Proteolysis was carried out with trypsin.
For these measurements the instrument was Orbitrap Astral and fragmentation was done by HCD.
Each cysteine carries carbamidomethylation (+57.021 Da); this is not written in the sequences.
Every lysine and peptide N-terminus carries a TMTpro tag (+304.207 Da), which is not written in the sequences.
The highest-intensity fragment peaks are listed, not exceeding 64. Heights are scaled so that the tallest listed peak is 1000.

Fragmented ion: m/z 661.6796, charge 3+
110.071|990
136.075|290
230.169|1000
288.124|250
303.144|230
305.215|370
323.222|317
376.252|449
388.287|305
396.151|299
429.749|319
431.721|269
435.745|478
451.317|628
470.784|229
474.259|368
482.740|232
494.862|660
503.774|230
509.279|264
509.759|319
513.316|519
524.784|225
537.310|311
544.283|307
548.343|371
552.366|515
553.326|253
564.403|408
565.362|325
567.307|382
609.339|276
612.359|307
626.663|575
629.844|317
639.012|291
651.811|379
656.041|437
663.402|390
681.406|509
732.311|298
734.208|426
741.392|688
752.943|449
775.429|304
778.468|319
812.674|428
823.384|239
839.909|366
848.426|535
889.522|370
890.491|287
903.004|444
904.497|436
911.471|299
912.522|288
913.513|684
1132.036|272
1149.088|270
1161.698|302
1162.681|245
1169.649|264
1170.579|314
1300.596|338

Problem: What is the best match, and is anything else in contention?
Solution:
#1 FTMGHSAHEETK (confidence 99%)

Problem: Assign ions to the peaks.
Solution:
m/z 451.317: y1 +K
m/z 552.366: y2 +T
m/z 681.406: y3 +E
m/z 474.259: y5^2+ +HE
m/z 553.326: b2 +FT
m/z 741.392: b4 +MG
m/z 651.811: b9^2+
m/z 663.402: y3-18
m/z 544.283: y7-18^2+
m/z 509.759: b7-18^2+
m/z 396.151: int. HEE
m/z 110.071: imm(H)
m/z 305.215: cleaved tag

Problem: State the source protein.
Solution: Spectrin alpha chain, erythrocytic 1 (SPTA1, P02549), residues 119 to 130.

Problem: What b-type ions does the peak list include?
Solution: b2, b4 and b9.